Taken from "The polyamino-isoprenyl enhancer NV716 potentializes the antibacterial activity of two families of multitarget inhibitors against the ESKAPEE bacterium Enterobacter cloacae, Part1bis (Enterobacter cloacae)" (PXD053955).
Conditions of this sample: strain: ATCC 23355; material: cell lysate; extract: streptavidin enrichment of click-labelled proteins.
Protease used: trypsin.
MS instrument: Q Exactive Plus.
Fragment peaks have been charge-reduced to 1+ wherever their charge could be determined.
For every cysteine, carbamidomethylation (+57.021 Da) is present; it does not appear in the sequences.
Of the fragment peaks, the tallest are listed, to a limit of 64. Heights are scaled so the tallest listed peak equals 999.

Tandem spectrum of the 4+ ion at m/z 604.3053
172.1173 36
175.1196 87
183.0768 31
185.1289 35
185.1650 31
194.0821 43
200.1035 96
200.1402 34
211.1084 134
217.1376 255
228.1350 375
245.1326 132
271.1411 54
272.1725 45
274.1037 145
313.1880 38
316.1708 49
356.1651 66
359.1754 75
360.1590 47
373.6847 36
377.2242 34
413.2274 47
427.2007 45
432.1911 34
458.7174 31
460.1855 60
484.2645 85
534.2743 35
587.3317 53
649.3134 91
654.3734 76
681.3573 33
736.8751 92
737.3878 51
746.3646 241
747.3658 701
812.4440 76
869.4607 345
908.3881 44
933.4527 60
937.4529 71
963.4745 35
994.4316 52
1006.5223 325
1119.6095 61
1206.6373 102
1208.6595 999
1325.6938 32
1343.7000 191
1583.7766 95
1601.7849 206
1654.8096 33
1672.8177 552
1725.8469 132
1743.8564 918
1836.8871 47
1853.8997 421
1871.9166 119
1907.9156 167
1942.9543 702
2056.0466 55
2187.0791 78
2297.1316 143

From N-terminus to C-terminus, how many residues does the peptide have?
It has 23 residues.

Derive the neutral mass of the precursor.
Evaluating 4 × (m/z − 1.00728) gives 2413.192 Da.

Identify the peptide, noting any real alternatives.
{"VQMLAQAAEEHSLHGGTGIAHTR": "99%"}

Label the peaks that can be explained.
{"175.1196": "y1", "185.1289": "internal LA", "200.1035": "internal AQ", "200.1402": "a2", "211.1084": "b2-NH3", "217.1376": "internal ML-CO", "228.1350": "b2", "245.1326": "internal ML", "271.1411": "internal AQA", "313.1880": "internal LAQ", "316.1708": "internal MLA", "359.1754": "b3", "413.2274": "y3", "484.2645": "y4", "654.3734": "y6", "736.8751": "y14 2+", "747.3658": "b22 3+", "812.4440": "y8", "869.4607": "y9", "963.4745": "y19-NH3 2+", "1006.5223": "y10", "1119.6095": "y11", "1206.6373": "y12", "1325.6938": "y13-H2O", "1343.7000": "y13", "1583.7766": "y15-H2O", "1601.7849": "y15", "1654.8096": "y16-H2O", "1672.8177": "y16", "1725.8469": "y17-H2O", "1743.8564": "y17", "1853.8997": "y18-H2O", "1871.9166": "y18", "1942.9543": "y19", "2056.0466": "y20", "2187.0791": "y21", "2297.1316": "y22-H2O"}

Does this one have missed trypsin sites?
Zero missed sites.

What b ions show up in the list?
b2, b3 and b22.

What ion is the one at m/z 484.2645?
The m/z 484.2645 peak is y4, meaning the last 4 residues (AHTR), charge 1+.

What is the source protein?
Glutamine--fructose-6-phosphate aminotransferase [isomerizing] (glmS, A0A7H8UBY8), residues 52 to 74.